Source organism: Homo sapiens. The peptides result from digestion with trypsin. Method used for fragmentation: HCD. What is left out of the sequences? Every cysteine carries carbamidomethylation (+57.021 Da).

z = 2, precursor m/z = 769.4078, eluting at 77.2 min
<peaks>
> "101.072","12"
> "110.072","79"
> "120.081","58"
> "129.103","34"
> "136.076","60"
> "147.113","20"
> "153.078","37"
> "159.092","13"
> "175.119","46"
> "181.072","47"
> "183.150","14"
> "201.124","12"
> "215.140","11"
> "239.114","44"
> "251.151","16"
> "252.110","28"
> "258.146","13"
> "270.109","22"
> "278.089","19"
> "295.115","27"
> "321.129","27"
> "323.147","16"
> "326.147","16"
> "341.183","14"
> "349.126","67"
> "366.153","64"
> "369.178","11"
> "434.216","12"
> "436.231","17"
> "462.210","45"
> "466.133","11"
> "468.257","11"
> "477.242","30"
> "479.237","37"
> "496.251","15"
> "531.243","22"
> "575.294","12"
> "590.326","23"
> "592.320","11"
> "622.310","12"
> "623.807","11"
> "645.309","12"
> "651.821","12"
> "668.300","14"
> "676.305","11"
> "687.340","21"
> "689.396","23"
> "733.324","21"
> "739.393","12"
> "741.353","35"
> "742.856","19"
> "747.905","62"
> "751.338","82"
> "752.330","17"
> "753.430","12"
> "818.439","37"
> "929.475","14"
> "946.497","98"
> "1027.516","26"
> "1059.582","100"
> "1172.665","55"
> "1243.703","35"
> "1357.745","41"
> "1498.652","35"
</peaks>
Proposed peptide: [Carbamyl]-HNALIQEVISQSR 99%
Mods: carbamylation on the N-terminus
Formula: C64H108N22O22
From protein: Cullin-2 (CUL2, Q13617)
Species: Homo sapiens
Matched peaks:
<peaks>
> "101.072","12" [Imm-Q]
> "110.072","79" [Imm-H]
> "120.081","58" [n/a]
> "129.103","34" [n/a]
> "136.076","60" [n/a]
> "147.113","20" [n/a]
> "153.078","37" [a1]
> "159.092","13" [n/a]
> "175.119","46" [y1]
> "181.072","47" [b1]
> "183.150","14" [n/a]
> "201.124","12" [internal-IS]
> "215.140","11" [n/a]
> "239.114","44" [n/a]
> "251.151","16" [n/a]
> "252.110","28" [n/a]
> "258.146","13" [n/a]
> "270.109","22" [n/a]
> "278.089","19" [b2-NH3]
> "295.115","27" [b2]
> "321.129","27" [n/a]
> "323.147","16" [n/a]
> "326.147","16" [n/a]
> "341.183","14" [n/a]
> "349.126","67" [b3-NH3]
> "366.153","64" [b3]
> "369.178","11" [n/a]
> "434.216","12" [n/a]
> "436.231","17" [n/a]
> "462.210","45" [b4-NH3]
> "466.133","11" [n/a]
> "468.257","11" [n/a]
> "477.242","30" [y4]
> "479.237","37" [b4]
> "496.251","15" [n/a]
> "531.243","22" [n/a]
> "575.294","12" [b5-NH3]
> "590.326","23" [y5]
> "592.320","11" [b5]
> "622.310","12" [n/a]
> "623.807","11" [n/a]
> "645.309","12" [n/a]
> "651.821","12" [n/a]
> "668.300","14" [n/a]
> "676.305","11" [n/a]
> "687.340","21" [n/a]
> "689.396","23" [y6]
> "733.324","21" [n/a]
> "739.393","12" [n/a]
> "741.353","35" [n/a]
> "742.856","19" [n/a]
> "747.905","62" [n/a]
> "751.338","82" [n/a]
> "752.330","17" [n/a]
> "753.430","12" [n/a]
> "818.439","37" [y7]
> "929.475","14" [y8-NH3]
> "946.497","98" [y8]
> "1027.516","26" [n/a]
> "1059.582","100" [y9]
> "1172.665","55" [y10]
> "1243.703","35" [y11]
> "1357.745","41" [y12]
> "1498.652","35" [n/a]
</peaks>